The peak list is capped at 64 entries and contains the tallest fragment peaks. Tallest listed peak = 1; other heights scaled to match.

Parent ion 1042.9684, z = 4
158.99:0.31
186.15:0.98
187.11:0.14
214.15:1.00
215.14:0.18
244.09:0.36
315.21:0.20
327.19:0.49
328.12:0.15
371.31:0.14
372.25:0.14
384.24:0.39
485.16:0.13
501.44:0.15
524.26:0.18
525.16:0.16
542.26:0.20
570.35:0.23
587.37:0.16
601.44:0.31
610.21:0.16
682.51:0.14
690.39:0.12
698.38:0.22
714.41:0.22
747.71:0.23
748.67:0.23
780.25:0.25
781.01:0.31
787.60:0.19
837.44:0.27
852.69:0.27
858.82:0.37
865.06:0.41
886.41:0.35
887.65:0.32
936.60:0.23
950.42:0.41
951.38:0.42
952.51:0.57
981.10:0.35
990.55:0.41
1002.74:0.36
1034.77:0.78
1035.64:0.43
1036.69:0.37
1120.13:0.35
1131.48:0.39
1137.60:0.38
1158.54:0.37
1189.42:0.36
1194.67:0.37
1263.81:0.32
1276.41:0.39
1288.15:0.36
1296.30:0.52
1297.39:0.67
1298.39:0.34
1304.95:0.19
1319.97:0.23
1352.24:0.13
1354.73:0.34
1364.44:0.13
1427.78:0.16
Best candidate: NVLGWQDANSTEFDPTTSHPVVVDMPEHNPGQM(+15.99)GGTMR with an M+1 precursor
Certainty: 45%
Alternatives: NVLGWQDAN(+0.98)STEFDPTTSHPVVVDMPEHNPGQM(+15.99)GGTMR 25%; NVLGWQ(+0.98)DANSTEFDPTTSHPVVVDMPEHNPGQM(+15.99)GGTMR 10%; none of these 20%
Precursor neutral mass: 4167.844 Da (M+1 peak)
Labelled peaks, assuming the first: y9 = 950.42 | y11++ = 601.44 | y13++ = 714.41 | y15++ = 837.44 | y17++ = 936.60 | y19++ = 1034.77 | y19+++ = 690.39 | y24++ = 1296.30 | y37+++ = 1352.24 | b2 = 214.15 | b3 = 327.19 | b4 = 384.24 | b5 = 570.35 | b6 = 698.38 | a2 = 186.15 | a5 = 542.26 | immonium W = 158.99

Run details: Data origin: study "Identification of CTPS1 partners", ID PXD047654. The biological source of the sample is Homo sapiens. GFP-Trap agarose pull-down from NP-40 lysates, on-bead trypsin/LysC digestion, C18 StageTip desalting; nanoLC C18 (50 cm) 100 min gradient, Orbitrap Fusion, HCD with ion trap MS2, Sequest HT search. Experimental condition: strain: HEK293T; material: cells; extract: GFP-Trap immunoprecipitate, on-bead tryptic digest. Digested with trypsin. Instrument = Orbitrap Fusion; fragmentation = HCD. Low-resolution MS/MS; allow 0.5 m/z on fragment masses.